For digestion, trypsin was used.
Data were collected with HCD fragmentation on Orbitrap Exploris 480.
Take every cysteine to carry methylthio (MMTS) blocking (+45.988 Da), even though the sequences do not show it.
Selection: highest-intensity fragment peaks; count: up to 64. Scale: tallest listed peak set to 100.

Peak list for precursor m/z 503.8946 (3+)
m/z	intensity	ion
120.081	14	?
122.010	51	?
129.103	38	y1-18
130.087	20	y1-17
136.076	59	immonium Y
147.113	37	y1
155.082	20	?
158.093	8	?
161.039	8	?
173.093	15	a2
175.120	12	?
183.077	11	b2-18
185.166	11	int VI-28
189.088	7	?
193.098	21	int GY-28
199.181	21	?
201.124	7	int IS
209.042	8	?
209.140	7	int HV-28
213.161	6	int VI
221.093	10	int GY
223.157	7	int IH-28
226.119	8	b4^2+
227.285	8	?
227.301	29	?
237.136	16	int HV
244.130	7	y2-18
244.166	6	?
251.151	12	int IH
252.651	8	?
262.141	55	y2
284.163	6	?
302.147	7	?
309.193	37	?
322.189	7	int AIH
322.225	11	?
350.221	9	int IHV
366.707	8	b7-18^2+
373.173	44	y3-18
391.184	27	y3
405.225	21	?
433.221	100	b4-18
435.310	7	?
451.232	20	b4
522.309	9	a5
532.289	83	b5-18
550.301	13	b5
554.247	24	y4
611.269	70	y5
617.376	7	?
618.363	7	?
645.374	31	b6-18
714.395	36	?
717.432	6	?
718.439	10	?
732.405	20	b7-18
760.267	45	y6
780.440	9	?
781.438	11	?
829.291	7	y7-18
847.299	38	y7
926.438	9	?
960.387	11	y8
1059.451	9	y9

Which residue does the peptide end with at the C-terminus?
Lysine, i.e. K.

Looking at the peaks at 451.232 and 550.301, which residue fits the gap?
The spacing comes out at 99.069. That corresponds to valine (V), residue mass 99.068.

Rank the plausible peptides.
EAIHVISCGYEDK
Assignment confidence: firm

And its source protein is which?
Cellulose synthase A catalytic subunit 3 [UDP-forming] (CESA3, Q941L0), residues 736 to 748 (other genes whose proteins hold it: 5).

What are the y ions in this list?
y1, y2, y3, y4, y5, y6, y7, y8 and y9.

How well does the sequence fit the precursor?
Since the calculated m/z is 503.8953, the error works out to -1.3 ppm.